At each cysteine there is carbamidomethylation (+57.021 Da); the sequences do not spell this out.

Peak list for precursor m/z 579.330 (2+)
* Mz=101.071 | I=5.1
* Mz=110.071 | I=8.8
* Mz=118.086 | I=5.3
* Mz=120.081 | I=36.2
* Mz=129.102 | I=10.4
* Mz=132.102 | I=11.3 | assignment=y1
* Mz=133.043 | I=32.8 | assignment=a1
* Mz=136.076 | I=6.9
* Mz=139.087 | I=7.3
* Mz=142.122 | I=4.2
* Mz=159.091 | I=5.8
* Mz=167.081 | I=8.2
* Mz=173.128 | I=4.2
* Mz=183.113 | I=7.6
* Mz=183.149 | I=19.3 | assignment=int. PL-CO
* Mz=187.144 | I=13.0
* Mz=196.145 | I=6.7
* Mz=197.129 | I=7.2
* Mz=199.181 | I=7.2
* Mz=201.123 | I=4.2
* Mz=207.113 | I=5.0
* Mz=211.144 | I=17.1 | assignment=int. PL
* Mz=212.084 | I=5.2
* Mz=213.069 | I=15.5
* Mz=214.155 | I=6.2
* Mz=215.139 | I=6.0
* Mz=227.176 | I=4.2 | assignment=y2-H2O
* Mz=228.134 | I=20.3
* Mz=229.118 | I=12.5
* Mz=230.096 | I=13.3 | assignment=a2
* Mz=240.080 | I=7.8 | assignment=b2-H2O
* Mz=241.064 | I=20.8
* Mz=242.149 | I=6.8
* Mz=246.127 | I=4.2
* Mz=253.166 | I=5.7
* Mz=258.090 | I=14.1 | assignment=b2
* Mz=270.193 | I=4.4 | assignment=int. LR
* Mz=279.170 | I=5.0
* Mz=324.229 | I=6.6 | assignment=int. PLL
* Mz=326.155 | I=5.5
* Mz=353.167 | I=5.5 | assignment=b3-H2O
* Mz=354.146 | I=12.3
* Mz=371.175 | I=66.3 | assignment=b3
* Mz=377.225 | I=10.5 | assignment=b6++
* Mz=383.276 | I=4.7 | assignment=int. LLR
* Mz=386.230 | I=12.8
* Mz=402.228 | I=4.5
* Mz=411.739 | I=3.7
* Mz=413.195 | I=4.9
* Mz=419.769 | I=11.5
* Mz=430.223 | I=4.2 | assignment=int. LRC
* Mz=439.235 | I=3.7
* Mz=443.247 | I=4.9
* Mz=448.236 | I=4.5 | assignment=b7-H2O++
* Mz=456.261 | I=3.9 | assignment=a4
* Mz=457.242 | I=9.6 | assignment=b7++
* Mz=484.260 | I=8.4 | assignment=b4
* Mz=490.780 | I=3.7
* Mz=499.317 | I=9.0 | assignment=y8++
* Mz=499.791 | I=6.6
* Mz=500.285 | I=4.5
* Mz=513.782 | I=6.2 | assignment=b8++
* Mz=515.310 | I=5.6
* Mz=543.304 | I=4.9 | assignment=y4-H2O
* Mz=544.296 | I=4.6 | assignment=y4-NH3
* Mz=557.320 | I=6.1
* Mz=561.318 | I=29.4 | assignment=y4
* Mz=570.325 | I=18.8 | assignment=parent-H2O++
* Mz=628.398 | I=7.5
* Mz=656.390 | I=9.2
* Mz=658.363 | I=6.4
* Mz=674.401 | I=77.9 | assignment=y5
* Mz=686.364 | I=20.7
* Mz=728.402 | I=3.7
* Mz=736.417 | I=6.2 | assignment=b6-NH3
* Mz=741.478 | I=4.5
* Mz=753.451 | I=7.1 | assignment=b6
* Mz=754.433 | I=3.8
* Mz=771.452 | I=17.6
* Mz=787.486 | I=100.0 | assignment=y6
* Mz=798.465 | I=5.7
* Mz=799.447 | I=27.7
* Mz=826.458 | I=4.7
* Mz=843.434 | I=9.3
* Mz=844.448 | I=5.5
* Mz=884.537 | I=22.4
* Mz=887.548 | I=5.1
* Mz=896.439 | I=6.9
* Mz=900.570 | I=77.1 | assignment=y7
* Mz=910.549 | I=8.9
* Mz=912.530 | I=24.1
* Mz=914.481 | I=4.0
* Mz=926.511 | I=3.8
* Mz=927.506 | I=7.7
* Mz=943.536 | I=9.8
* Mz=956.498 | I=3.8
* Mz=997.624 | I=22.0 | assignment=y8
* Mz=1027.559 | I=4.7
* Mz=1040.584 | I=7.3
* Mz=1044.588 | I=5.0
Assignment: CPLLLRCLI (confident, 99%)
Modifications: only the fixed ones
Neutral mass: 1156.645 Da

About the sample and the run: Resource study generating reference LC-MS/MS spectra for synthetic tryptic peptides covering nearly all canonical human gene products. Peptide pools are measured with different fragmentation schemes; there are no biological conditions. The sample: run type: standard. Fragmentation by HCD. No biological sample was used; the peptides were synthesised.